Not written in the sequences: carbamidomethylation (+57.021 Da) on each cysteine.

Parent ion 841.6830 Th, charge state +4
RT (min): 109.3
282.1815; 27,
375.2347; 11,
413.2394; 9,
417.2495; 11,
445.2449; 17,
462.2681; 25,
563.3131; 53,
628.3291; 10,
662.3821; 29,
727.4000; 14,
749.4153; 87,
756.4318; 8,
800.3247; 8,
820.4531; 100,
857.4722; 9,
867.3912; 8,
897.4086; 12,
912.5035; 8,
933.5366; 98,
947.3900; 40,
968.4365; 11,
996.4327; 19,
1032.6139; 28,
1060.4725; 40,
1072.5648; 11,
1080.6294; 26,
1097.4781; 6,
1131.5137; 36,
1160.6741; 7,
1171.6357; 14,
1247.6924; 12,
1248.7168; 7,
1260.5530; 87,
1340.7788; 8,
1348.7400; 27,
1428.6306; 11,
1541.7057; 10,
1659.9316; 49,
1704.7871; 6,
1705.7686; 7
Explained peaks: internal PAL at 282.1815; y3+ at 375.2347; internal PTIT at 413.2394; y4-NH3+ at 445.2449; y4+ at 462.2681; y5+ at 563.3131; internal PTITSQ at 628.3291; y6+ at 662.3821; y7+ at 749.4153; b7+ at 800.3247; y8+ at 820.4531; y9+ at 933.5366; b8+ at 947.3900; y10+ at 1032.6139; b9+ at 1060.4725; b10+ at 1131.5137; y11+ at 1160.6741; y12+ at 1247.6924; b11+ at 1260.5530; y13+ at 1348.7400; b13+ at 1428.6306; b14+ at 1541.7057; y16+ at 1659.9316; b15+ at 1704.7871
Plausible peptides:
* YTPHDDAFLAEPALYPTITSQVLASVTSSLR [99%]
Mods: none
Molecular formula: C152H235N37O49
Intensity explained: 82%
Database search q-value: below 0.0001
Protein: NADP-dependent oxidoreductase domain-containing protein (SMACR_02410, A0A8S8ZJG0)
Position in protein: 355-385
Neutral mass: 3362.703 Da

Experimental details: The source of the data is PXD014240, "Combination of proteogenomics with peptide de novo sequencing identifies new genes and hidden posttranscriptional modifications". The biological material was derived from Sordaria macrospora. The sample: strain: R19027 (wild type); genotype: wild type; genome: PRJNA391581; material: mycelium; time: 7 days; medium: BMM liquid medium; method: trypsin digestion, pH 8. The digestion used trypsin.